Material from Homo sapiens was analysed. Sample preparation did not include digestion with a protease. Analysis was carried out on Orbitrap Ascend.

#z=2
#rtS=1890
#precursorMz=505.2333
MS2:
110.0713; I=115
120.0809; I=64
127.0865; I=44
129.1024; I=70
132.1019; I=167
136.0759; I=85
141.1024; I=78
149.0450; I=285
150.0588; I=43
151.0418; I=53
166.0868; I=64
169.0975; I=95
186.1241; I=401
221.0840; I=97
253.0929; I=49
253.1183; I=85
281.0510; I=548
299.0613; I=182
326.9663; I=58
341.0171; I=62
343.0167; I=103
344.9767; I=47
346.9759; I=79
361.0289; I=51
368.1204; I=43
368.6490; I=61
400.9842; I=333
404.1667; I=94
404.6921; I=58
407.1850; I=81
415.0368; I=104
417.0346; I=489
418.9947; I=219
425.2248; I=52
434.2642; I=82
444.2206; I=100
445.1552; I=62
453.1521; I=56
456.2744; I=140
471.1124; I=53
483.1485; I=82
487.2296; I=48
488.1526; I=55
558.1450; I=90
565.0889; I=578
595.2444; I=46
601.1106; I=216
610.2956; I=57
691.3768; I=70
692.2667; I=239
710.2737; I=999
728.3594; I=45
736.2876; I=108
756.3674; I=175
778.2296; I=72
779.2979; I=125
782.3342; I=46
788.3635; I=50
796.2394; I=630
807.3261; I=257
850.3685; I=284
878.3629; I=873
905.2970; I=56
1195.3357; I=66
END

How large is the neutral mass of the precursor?
Using (m/z − 1.00728) × 2, the mass is 1008.452 Da.

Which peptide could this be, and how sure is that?
VQDHDDPAI
Posterior probability: 99%

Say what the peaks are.
132.1019 = y1 | 782.3342 = y7 | 595.2444 = b5 | 710.2737 = b6 | 807.3261 = b7 | 404.1667 = b7(2+) | 878.3629 = b8 | 692.2667 = b6-18 | 850.3685 = a8 | 368.1204 = int DHD | 483.1485 = int DHDD | 110.0713 = imm. H

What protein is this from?
Ceramide glucosyltransferase (UGCG, Q16739), residues 87 to 95.

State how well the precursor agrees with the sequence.
Theory gives m/z 505.2329; the error is then +0.8 ppm.